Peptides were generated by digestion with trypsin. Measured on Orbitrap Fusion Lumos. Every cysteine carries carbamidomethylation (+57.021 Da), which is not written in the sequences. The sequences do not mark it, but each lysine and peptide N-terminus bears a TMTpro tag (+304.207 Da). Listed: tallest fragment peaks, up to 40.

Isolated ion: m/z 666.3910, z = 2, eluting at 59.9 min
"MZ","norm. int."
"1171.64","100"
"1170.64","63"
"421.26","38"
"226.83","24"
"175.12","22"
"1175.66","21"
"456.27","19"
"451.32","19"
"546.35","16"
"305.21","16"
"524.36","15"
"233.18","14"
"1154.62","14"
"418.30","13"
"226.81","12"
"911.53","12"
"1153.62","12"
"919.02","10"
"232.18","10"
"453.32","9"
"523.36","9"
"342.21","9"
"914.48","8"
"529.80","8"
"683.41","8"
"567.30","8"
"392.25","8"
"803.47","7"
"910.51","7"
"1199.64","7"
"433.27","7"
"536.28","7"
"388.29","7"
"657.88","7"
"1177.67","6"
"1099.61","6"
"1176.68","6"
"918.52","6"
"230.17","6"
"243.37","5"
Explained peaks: 175.12 y1+, 421.26 y3+, 536.28 y4+, 914.48 y7+, 418.30 b1+, 546.35 b2+, 683.41 b3+, 911.53 b5+, 456.27 b5++, 529.80 b6++, 657.88 parent-NH3++, 305.21 whole tag
ID: LQHIDFVR
Chance of being right: 0.99
Chemical formula: C55[13C]7H99N15[15N]2O15 | Calculated monoisotopic mass: 1330.7682 Da | Precursor error: -0.6 ppm | Intensity explained: 29% | Bond coverage: 7 of 7 | Observed mass: 1330.767 Da | Stretches of unproven order: none